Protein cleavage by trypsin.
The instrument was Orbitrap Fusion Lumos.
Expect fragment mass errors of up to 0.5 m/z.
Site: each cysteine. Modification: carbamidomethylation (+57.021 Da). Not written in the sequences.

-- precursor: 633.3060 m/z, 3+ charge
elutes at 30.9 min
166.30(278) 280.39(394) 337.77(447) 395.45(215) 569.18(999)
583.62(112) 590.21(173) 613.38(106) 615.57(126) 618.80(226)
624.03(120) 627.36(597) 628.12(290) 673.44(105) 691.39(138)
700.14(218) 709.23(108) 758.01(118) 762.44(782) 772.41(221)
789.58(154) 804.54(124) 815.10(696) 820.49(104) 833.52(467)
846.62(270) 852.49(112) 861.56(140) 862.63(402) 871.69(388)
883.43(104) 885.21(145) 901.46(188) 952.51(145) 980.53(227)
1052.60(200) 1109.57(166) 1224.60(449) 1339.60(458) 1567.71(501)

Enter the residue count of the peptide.
Number of residues: 15.

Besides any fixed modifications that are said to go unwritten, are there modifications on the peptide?
No, none.

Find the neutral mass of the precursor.
Multiplying (m/z − 1.00728) by 3 gives a neutral mass of 1896.896 Da.

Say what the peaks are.
569.18 -> y9²⁺ | 762.44 -> b6 | 815.10 -> y13²⁺ | 627.36 -> parent-H2O³⁺ | 1567.71 -> b13 | 833.52 -> b7 | 1339.60 -> b11 | 1224.60 -> b10 | 337.77 -> y5²⁺ | 862.63 -> b14²⁺ | 280.39 -> y4²⁺ | 166.30 -> y2²⁺ | 980.53 -> b8 | 772.41 -> y6-NH3 | 700.14 -> y11²⁺ | 395.45 -> y6²⁺ | 901.46 -> y7-NH3 | 1109.57 -> b9 | 789.58 -> y6 | 952.51 -> a8

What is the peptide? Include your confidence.
LRTEFDAFEDDVERR - 99%

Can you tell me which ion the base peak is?
m/z 569.18 corresponds to y9²⁺, i.e. the last 9 residues (AFEDDVERR), charge 2+.

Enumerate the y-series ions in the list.
y2, y4, y5, y6, y9, y11 and y13.

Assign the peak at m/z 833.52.
The peak at m/z 833.52 is b7: the first 7 residues (LRTEFDA), charge 1+.